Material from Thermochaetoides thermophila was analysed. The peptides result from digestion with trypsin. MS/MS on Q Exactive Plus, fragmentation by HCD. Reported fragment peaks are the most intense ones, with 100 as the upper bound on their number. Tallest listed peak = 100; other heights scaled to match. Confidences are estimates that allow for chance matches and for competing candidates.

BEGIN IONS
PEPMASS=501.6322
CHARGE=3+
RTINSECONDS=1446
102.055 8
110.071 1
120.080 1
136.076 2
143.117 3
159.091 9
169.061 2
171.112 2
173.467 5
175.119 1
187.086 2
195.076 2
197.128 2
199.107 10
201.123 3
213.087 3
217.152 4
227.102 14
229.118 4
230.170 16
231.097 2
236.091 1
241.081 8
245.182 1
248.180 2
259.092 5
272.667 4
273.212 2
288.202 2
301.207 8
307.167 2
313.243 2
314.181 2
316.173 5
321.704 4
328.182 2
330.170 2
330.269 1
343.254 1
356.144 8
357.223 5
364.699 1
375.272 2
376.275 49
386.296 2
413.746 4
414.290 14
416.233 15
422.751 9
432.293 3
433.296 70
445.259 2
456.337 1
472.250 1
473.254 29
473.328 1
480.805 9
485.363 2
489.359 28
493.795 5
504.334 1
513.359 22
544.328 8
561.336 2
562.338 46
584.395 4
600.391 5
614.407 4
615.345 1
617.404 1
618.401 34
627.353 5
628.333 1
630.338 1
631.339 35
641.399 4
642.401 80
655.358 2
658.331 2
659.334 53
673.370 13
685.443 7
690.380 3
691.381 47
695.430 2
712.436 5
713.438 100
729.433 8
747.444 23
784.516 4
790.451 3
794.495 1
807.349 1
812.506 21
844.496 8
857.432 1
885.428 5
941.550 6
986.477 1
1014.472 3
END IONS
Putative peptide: (+229.16)-ALVEAVEEGK(+229.16)
P(correct): 99%
Mods: a TMT 6/10/11-plex tag on the N-terminus and a TMT 6/10/11-plex tag on K10; Calculated mass: 1501.8758 Da; Mass error: -0.7 ppm; Protein: Aldo-keto reductase-like protein (CTHT_0071880, G0SFR8); Residues the ladder does not order: none
Explained peaks: 713.438 b5 | 642.401 b4 | 433.296 y2 | 376.275 y1 | 691.381 y4 | 562.338 y3 | 513.359 b3 | 812.506 b6 | 230.170 whole tag | 414.290 b2 | 673.370 y4-H2O | 301.207 b1 | 102.055 immonium E | 241.081 internal EE-H2O | 544.328 y3-H2O | 685.443 a5 | 941.550 b7 | 259.092 internal EE | 229.118 internal VE | 272.667 y3-H2O^2 | 614.407 a4 | 784.516 a6 | 217.152 y2^2 | 790.451 y5 | 143.117 internal AV-CO | 201.123 internal VE-CO | 695.430 b5-H2O | 273.212 a1 | 231.097 internal EE-CO | 485.363 a3 | 171.112 internal AV | 386.296 a2 | 794.495 b6-H2O